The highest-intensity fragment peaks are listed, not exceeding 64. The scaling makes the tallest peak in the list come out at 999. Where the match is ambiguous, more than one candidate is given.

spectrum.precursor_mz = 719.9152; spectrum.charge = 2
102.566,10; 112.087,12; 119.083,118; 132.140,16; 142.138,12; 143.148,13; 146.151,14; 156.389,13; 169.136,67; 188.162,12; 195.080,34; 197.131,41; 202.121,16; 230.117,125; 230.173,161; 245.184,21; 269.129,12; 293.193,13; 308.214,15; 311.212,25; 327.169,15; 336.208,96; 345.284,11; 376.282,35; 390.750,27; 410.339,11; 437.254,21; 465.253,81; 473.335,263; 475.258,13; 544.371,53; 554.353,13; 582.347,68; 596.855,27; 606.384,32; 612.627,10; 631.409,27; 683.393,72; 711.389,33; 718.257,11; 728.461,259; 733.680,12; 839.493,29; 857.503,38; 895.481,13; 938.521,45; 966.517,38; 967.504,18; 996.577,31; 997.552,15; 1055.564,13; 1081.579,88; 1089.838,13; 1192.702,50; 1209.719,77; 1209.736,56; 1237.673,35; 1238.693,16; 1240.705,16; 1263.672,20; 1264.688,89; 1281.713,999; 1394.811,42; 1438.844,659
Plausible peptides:
1) TQPVREPSAPK(tmt) - 0.99
Formula: C60[13C]4H108N17[15N]O19 | Mass error: +1.1 ppm | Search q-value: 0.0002 | Source protein: Neural cell adhesion molecule 1 (Ncam1, P13595)
Peak labels: 112.087 (imm(R-NH3)), 202.121 (a2), 230.117 (b2), 230.173 (whole tag), 327.169 (b3), 376.282 (y1), 473.335 (y2), 544.371 (y3), 554.353 (a5), 582.347 (b5), 596.855 (y9-NH3²⁺), 631.409 (y4), 683.393 (a6), 711.389 (b6), 728.461 (y5), 839.493 (y6-H2O), 857.503 (y6), 895.481 (b8), 938.521 (a9), 966.517 (b9), 996.577 (y7-NH3), 1192.702 (y9-NH3), 1209.719 (y9), 1438.844 (parent)

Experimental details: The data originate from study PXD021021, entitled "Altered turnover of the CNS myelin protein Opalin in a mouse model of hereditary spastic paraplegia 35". Sample origin: Mus musculus. Conditions of this sample: material: brain myelin; mixed conditions: wild type and FA2H knockout at 6, 13 and 17 months. For digestion, trypsin was used. The mass spectrometer used for acquisition was LTQ Orbitrap Velos. The peak lists were processed by MaxQuant, which moves fragments of known charge to their 1+ m/z.